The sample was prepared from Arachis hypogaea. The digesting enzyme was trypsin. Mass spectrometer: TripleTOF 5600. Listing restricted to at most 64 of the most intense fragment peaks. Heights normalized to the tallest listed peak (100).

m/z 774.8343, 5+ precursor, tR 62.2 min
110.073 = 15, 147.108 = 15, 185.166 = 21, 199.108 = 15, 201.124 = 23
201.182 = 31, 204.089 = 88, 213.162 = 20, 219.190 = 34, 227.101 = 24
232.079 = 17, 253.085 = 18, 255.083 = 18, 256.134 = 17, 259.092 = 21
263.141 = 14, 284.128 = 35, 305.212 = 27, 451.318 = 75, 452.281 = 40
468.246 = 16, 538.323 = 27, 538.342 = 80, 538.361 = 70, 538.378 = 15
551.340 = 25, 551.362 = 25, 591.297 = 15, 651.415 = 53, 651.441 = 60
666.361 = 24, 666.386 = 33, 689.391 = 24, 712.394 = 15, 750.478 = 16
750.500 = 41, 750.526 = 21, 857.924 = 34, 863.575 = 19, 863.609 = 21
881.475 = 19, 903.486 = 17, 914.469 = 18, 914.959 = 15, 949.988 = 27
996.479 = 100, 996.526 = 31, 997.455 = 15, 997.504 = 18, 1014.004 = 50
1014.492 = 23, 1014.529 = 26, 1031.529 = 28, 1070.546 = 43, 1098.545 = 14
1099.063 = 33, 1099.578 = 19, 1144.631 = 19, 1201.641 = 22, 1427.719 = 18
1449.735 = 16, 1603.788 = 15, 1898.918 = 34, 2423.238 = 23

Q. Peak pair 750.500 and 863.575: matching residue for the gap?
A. Taking the difference yields 113.075, in agreement with leucine or isoleucine (L/I), residue mass 113.084.

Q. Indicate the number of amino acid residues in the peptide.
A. Length: 31 residues.

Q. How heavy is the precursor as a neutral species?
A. The expression (m/z − 1.00728) × 5 evaluates to 3869.135 Da.

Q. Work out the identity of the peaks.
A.
  451.318 y1 +K[iTRAQ8plex]
  538.342 y2 +S
  651.441 y3 +I
  750.500 y4 +V
  863.575 y5 +I
  538.378 y7++ +LV
  452.281 b1 +[iTRAQ8plex]-F
  551.340 b2 +V
  666.386 b3 +D
  881.475 b5 +NT
  996.479 b6 +D
  1449.735 b11
  857.924 b13++ +HQ
  914.469 b14++ +I
  1898.918 b15 +A
  949.988 b15++
  1014.004 b16++ +Q
  1070.546 b17++ +L
  1099.063 b18++ +G
  2423.238 b20 +PE
  185.166 internal LV-CO
  199.108 internal PE-CO
  201.124 internal IS
  213.162 internal LV
  227.101 internal PE
  110.073 immonium H
  305.212 tag ion

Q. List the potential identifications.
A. [iTRAQ8plex]-FVDNTDPAGIDHQIAQLGPELASTLVIVISK[iTRAQ8plex]
P(correct): 99%

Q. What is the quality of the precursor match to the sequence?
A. Theoretical m/z = 774.8353, thus error = -1.3 ppm.

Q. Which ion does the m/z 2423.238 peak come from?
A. At m/z 2423.238: b20, corresponding to the first 20 residues (FVDNTDPAGIDHQIAQLGPE), charge 1+.

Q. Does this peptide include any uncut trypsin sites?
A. The peptide contains none.